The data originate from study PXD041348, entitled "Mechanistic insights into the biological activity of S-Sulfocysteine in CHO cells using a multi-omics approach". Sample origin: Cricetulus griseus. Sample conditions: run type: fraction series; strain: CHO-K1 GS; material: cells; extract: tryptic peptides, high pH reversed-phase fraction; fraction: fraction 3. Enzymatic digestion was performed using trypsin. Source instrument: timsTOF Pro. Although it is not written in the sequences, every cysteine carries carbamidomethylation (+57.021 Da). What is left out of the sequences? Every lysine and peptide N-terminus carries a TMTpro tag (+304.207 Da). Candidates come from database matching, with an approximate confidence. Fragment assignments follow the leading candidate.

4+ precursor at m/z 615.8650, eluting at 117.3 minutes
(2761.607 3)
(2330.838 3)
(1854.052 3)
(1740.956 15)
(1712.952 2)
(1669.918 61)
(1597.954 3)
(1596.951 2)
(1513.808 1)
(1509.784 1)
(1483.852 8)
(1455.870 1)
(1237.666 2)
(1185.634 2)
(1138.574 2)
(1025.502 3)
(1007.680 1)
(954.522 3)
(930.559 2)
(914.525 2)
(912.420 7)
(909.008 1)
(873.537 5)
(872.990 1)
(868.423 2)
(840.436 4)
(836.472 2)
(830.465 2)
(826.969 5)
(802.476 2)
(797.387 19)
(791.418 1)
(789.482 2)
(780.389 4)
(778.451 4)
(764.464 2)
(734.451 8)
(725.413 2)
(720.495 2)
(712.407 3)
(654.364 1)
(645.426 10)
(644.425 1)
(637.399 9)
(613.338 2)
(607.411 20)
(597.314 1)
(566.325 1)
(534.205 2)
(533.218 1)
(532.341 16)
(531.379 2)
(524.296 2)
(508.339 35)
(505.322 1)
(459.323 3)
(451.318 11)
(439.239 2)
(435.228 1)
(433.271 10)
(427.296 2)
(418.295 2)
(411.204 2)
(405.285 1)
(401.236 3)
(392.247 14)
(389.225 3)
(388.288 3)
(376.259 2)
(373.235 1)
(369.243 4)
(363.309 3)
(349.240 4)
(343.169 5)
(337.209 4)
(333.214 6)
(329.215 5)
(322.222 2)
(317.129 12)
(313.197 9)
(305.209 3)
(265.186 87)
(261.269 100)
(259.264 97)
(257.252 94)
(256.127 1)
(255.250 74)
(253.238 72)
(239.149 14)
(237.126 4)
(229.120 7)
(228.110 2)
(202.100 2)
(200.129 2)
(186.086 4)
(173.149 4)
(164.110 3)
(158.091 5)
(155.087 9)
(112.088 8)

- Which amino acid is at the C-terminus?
  Lysine, symbol K.

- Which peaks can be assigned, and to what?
  112.09 Imm-R-NH3; 433.27 b1; 451.32 y1; 508.34 y2; 532.34 b2; 607.41 y3; 645.43 b3; 720.50 y4; 873.54 b5; 930.56 b6; 1483.85 b11; 1669.92 b13; 1712.95 a14; 1740.96 b14; 1854.05 b15

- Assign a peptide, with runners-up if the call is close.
  QVLLDGVRPSNADALVGK
Match probability: 99%

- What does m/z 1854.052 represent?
  The identity of the m/z 1854.052 peak is b15: the first 15 residues (QVLLDGVRPSNADAL), charge 1+.

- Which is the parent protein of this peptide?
  Complement C3 (C3, A0A8C2LJN1), residues 306 to 323; the same sequence is also encoded elsewhere (other genes: 1).